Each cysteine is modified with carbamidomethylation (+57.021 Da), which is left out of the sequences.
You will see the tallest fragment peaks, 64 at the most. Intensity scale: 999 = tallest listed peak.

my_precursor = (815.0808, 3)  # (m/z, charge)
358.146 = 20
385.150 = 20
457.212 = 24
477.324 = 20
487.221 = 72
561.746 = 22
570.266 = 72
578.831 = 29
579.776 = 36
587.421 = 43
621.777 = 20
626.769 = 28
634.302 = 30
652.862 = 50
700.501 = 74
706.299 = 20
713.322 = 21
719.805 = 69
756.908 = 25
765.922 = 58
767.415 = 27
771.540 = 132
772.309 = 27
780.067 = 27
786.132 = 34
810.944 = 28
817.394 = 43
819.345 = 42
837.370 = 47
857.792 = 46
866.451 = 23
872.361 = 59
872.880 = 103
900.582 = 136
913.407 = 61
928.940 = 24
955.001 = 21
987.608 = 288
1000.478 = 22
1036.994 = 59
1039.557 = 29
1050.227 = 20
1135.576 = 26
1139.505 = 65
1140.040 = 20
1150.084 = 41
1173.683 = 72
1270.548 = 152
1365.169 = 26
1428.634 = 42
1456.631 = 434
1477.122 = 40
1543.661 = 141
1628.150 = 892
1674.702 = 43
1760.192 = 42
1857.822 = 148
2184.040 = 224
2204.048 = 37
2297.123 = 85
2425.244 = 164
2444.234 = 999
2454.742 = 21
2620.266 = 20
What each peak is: 587.421: y4, 700.501: y5 +I, 771.540: y6 +A, 900.582: y7 +E, 987.608: y8 +S, 1173.683: y9 +W, 652.862: y10++ +M, 765.922: y12++ +PE, 866.451: y14++ +NS, 487.221: b4, 913.407: b9, 457.212: b9++, 1139.505: b11 +PE, 570.266: b11++, 1270.548: b12 +M, 1456.631: b13 +W, 1543.661: b14 +S, 872.361: b16++ +EA, 2184.040: b19 +IK[+86.0368]I, 2297.123: b20 +L, 578.831: y9-NH3++, 756.908: y12-H2O++, 561.746: b11-NH3++, 626.769: b12-H2O++, 719.805: b13-H2O++, 1140.040: b20-H2O++, 1428.634: a13, 358.146: int(PEM)
Top candidate: DNTRPGANSPEMWSEAIK[+86.0368]ILK
How sure: 0.85
Alternative assignments: none close
Mods: hydroxyisobutyrylation on K18; Share of listed intensity explained: 44%; Bonds covered: 12 of 20; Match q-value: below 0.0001; Organism: Mus musculus; Observed mass: 2442.221 Da; Residues whose order the peaks leave open: D1-R4, P5-A7, N8-S9, P10-E11, K18-I19

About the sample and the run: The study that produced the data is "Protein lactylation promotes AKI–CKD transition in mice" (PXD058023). Organism(s): Mus musculus. Recorded for this sample: material: kidney. Protease: trypsin. Tandem mass spectra were obtained on timsTOF Pro. These are deconvoluted peaks, so an ion of higher charge, the precursor included, can appear at its 1+ m/z.